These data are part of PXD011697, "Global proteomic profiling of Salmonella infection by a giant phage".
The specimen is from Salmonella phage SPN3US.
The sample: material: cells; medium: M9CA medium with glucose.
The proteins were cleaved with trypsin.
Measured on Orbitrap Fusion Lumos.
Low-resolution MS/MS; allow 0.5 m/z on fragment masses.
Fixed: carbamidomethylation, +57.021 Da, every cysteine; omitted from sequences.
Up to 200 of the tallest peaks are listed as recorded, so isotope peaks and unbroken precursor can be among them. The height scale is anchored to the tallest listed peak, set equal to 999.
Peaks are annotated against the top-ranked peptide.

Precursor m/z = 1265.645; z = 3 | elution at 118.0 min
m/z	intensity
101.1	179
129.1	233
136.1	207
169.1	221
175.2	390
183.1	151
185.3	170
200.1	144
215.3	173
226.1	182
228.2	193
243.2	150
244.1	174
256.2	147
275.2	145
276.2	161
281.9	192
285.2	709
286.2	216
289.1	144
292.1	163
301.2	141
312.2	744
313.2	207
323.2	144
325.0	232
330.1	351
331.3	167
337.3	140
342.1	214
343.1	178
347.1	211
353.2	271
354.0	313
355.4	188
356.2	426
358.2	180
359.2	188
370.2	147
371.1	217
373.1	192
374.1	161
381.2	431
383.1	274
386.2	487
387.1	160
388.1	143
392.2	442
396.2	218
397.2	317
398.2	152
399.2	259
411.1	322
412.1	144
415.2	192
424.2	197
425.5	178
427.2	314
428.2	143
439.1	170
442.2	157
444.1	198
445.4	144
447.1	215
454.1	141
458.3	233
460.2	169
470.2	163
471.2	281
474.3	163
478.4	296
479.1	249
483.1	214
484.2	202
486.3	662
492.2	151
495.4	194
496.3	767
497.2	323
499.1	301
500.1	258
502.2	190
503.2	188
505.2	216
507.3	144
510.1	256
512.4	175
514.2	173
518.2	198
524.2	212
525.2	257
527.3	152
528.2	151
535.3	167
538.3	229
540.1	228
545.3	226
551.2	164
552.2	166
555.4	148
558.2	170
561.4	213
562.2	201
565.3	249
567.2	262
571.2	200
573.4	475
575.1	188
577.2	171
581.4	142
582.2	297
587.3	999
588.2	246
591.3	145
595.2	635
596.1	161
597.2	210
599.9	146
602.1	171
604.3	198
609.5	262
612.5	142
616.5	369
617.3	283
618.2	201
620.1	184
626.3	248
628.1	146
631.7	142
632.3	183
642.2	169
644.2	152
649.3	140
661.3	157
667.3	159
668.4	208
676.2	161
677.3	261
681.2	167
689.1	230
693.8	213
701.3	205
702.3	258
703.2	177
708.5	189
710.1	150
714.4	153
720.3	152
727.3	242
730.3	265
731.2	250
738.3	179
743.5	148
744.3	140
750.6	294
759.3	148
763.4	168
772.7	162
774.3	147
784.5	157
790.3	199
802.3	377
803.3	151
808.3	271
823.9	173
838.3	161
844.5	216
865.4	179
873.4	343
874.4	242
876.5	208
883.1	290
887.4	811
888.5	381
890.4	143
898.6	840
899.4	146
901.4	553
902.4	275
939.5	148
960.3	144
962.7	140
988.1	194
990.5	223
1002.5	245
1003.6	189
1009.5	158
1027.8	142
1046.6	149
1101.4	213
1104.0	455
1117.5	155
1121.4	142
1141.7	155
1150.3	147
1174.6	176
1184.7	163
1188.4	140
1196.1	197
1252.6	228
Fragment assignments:
  129.1 a2
  136.1 immonium Y
  175.2 y1
  285.2 b3
  356.2 b4
  486.3 y4
  587.3 y5
  588.2 y5 iso1
  702.3 y6
  802.3 b8
  803.3 b8 iso1
  887.4 y8
  888.5 y8 iso1
  898.6 y17++
  901.4 b9
  902.4 b9 iso1
  1002.5 y9
  1003.6 y9 iso1
  1104.0 y21++
  1117.5 y10
Possible peptides:
* GVQAM(ox)LDAVIDYLPSPVDVPAINGILDDGKDTPAE(me)R (35%)
Observed mass: 3793.913 Da